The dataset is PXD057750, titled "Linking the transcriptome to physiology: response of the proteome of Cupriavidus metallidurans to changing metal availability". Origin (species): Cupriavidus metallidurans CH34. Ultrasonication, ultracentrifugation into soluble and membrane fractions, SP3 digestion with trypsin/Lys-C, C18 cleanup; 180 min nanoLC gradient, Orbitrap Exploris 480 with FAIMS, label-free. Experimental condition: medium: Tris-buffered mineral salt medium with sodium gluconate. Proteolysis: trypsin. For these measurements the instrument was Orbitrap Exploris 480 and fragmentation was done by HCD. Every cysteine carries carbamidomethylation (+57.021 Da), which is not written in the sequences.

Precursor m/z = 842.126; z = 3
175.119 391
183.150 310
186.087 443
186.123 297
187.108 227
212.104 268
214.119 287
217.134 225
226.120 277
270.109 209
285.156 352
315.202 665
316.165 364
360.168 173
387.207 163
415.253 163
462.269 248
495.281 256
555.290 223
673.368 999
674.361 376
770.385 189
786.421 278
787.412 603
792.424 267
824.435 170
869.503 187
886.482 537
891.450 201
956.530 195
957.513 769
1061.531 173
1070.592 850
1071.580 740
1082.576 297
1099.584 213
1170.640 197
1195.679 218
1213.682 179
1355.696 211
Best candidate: DFKPIANVANVAN(deam)VIAVNPNFPAK, 40%; DFKPIANVAN(deam)VANVIAVNPNFPAK, 40%; something unlisted, 20%
Organism: Cupriavidus metallidurans | Measured neutral mass: 2523.356 Da
Fragment ions for the leading candidate: 673.368 is y6; 1070.592 is y10; 957.513 is y9; 315.202 is y3; 787.412 is y7; 886.482 is y8; 186.087 is internal AN; 316.165 is internal FPA; 285.156 is internal ANV; 186.123 is internal NV-CO; 214.119 is internal NV; 786.421 is b7; 212.104 is internal NP; 462.269 is y4; 1355.696 is b13; 956.530 is b9; 770.385 is y7-NH3